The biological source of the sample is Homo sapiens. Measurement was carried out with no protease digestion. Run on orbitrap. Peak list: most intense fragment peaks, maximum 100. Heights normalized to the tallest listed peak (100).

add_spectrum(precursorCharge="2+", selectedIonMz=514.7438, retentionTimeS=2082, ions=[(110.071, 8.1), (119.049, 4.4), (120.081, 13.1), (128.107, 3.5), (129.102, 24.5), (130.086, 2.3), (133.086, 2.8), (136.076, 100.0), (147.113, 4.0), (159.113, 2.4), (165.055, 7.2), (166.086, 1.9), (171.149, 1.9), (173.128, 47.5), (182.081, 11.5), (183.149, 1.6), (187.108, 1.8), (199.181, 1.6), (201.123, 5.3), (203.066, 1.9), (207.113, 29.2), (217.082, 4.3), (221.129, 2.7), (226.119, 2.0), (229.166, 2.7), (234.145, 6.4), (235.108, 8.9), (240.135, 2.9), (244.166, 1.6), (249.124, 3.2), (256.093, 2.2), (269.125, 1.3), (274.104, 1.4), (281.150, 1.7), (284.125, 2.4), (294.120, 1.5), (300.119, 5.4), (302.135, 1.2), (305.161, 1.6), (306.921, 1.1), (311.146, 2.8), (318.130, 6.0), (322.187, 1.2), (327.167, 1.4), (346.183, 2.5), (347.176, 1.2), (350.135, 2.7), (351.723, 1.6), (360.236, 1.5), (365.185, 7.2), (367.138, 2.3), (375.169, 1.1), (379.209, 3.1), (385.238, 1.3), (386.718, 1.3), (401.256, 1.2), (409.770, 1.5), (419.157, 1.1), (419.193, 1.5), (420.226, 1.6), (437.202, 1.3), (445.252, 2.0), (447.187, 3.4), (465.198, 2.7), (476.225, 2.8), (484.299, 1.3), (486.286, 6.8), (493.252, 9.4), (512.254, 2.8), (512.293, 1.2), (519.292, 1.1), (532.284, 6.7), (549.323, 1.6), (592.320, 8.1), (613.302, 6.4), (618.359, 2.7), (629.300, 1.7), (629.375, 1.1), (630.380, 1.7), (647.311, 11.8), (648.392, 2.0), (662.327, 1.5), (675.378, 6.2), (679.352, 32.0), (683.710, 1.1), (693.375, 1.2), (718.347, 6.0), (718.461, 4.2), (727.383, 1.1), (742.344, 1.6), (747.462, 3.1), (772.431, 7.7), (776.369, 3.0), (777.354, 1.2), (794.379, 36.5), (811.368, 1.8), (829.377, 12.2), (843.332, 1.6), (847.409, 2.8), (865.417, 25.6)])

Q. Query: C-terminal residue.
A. Phenylalanine (F).

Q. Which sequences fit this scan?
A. YADSVNGRF
Estimated confidence: very high, 99%

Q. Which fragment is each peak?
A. imm. Y (136.076), y7 (794.379), y6 (679.352), a2 (207.113), y8 (865.417), imm. F (120.081), y4 (493.252), b2 (235.108), y5 (592.320), y3 (379.209), y7-18 (776.369), y4-17 (476.225), y8-18 (847.409), b3 (350.135), DSV-18 internal (284.125), SV-28 internal (159.113), ADS-18 internal (256.093), y1 (166.086), DS internal (203.066), SV internal (187.108), y2-17 (305.161), y6-17 (662.327), ADS internal (274.104), y7-17 (777.354), y2 (322.187), DSV internal (302.135), b4-18 (419.157)

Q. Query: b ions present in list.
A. b2 and b3.